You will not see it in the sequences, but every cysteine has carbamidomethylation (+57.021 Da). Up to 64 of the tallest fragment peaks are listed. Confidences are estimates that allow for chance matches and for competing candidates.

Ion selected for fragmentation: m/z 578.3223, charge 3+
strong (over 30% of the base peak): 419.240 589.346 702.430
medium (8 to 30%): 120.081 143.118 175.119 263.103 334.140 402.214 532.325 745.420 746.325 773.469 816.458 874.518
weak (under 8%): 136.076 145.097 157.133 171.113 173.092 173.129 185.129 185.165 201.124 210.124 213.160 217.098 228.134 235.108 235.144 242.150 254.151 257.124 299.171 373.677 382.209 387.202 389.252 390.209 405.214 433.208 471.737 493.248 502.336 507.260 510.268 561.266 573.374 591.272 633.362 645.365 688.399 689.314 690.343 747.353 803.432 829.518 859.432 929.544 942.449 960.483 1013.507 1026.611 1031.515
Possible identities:
1. FDAVQQGLTALGIPFR (prob. 90%)
Molecular formula: C80H125N21O22; Precursor error: +8.2 ppm; Intensity explained: 71%; Cleavages seen: 11 of 15; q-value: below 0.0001; Precursor neutral mass: 1731.945 Da; Order not shown by the fragments: F1-D2, Q6-L8, P14-F15
Assigned peaks: 175.119 y1 | 419.240 y3 | 210.124 y3++ | 532.325 y4 | 589.346 y5 | 702.430 y6 | 773.469 y7 | 874.518 y8 | 263.103 b2 | 334.140 b3 | 433.208 b4 | 561.266 b5 | 859.432 b8 | 960.483 b9 | 1031.515 b10 | 402.214 y3-NH3 | 1026.611 y10-H2O | 1013.507 b10-H2O | 235.108 a2 | 405.214 a4 | 143.118 int(AV-CO) | 145.097 int(TA-CO) | 157.133 int(AL-CO) | 171.113 int(AV) | 173.092 int(TA) | 185.129 int(AL) | 228.134 int(VQ) | 242.150 int(ALG) | 257.124 int(QQ) | 299.171 int(AVQ) | 120.081 imm. F

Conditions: Sample details: organism: Synechococcus; treatment: cyanophage infection. Protease used: trypsin. Instrument and fragmentation method: Q Exactive, HCD.